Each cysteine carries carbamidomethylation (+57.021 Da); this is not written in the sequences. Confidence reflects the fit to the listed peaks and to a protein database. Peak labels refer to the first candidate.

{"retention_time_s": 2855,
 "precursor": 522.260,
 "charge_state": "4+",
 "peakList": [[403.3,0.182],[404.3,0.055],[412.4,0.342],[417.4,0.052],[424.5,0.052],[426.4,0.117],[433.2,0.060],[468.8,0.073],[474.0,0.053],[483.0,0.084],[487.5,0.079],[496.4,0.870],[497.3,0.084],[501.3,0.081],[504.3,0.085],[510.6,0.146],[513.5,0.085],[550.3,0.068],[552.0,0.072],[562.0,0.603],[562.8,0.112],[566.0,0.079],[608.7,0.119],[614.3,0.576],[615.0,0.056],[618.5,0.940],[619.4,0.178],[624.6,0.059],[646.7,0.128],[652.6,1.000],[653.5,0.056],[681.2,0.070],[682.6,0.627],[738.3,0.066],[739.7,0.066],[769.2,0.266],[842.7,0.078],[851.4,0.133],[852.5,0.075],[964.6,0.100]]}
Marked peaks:
y3 +PMR 403.3
y4 +F 550.3
y8²⁺ 496.4
y9²⁺ +M 562.0
y10²⁺ +L 618.5
y15³⁺ 614.3
y16³⁺ +D 652.6
b6 738.3
b7 +L 851.4
b7²⁺ 426.4
b8 +L 964.6
b8²⁺ 483.0
b13²⁺ 769.2
b14²⁺ +F 842.7
b4-H2O 504.3
y3 13C 404.3
b7 13C 852.5
Possible peptides:
1. MDFKDTLLMPKTDFPMR 0.99
Formula: C93H148N22O26S3
Matched intensity: 66%
Taxon: Bacillus subtilis

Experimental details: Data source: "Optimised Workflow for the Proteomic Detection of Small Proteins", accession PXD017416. Sample source (organism): Bacillus subtilis subsp. subtilis str. 168. The sample: strain: 168 trp+; material: cells (intracellular proteins); extract: Arg-C digest; method: LTQ Orbitrap Elite, CID. Fragmented by CID. Low-resolution MS/MS; allow 0.5 m/z on fragment masses.